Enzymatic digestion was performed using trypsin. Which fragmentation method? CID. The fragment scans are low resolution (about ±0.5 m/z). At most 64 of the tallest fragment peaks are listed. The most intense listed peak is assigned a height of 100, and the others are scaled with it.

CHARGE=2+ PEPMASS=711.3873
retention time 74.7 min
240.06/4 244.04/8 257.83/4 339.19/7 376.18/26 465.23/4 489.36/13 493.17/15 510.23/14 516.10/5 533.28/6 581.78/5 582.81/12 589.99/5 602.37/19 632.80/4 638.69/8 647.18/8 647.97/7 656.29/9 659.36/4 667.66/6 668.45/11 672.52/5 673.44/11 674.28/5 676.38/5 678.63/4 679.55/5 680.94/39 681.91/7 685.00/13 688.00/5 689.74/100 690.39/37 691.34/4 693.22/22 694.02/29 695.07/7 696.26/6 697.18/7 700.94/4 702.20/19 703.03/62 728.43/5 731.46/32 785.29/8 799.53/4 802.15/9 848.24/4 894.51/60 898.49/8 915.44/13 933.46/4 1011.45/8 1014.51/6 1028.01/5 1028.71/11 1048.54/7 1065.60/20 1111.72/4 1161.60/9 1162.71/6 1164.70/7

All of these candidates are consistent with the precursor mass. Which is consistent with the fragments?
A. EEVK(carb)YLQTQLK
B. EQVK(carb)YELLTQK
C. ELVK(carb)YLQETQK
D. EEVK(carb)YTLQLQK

Candidate B.

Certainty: strong
Annotation:
376.18,y3
489.36,y4
602.37,y5
731.46,y6
894.51,y7
1065.60,y8
533.28,y8++
1164.70,y9
582.81,y9++
647.18,y10++
691.34,b5
933.46,b7
1048.54,y8-NH3
240.06,b2-H2O
339.19,b3-H2O
510.23,b4-H2O
673.44,b5-H2O
915.44,b7-H2O
702.20,precursor-H2O++